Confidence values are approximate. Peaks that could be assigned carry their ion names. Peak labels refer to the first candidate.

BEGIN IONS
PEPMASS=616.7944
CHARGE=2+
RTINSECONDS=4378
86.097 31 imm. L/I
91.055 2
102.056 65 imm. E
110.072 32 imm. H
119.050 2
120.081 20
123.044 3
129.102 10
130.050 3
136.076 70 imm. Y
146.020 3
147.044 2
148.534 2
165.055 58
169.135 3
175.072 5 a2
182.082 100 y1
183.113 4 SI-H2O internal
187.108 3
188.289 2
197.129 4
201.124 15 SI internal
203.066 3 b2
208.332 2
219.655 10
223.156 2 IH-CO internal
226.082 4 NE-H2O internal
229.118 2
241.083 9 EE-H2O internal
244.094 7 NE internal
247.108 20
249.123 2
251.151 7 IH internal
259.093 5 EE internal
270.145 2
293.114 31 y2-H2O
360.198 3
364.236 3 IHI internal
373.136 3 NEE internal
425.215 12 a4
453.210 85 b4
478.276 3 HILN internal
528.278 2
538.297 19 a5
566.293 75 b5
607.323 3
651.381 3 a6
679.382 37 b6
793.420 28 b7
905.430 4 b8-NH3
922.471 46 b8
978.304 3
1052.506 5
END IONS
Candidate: DSIHILNEEY (0.99)
PTMs: none
Molecular formula: C54H81N13O20
Matched intensity: 80%
Backbone bonds with an ion: 7 of 9
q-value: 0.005
Taxon: Homo sapiens
Residues the ladder does not order: D1-S2, I3-H4

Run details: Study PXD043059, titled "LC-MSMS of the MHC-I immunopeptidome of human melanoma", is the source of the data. The sample is from Homo sapiens. The sample: extract: MHC class I immunoprecipitated peptides. Take into account that no protease digestion was applied to these peptides. Tandem mass spectra were obtained on orbitrap.